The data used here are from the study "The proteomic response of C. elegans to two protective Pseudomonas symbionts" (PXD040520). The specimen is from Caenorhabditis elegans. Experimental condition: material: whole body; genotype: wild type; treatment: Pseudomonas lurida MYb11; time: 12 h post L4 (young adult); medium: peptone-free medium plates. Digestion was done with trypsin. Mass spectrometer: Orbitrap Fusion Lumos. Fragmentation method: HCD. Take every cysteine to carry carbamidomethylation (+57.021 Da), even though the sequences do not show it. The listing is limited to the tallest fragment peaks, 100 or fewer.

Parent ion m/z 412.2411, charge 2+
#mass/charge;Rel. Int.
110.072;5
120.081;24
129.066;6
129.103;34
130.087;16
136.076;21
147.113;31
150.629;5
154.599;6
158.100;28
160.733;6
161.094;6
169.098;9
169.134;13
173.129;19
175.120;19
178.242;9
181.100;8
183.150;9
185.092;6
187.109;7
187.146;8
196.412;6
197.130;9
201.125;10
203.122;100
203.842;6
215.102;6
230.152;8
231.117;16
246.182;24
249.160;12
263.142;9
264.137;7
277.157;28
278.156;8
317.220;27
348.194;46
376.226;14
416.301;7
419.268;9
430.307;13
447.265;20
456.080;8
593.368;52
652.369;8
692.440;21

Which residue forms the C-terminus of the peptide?
Lysine [K].

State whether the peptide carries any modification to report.
No reportable modification.

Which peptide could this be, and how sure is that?
MVYLAVK (prob. 99%)

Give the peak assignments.
  129.103 y1-H2O
  130.087 y1-NH3
  136.076 Y immonium
  147.113 y1
  203.122 a2
  231.117 b2
  246.182 y2
  249.160 internal YL-CO
  263.142 internal VY
  277.157 internal YL
  317.220 y3
  348.194 internal YLA
  376.226 internal VYL
  430.307 y4
  447.265 internal VYLA
  593.368 y5
  692.440 y6

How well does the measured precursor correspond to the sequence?
The mass error is +0.4 ppm, as the calculated m/z is 412.2409.

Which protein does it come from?
Probable coatomer subunit gamma (copg-1, Q22498), residues 83 to 89.

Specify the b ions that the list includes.
b2.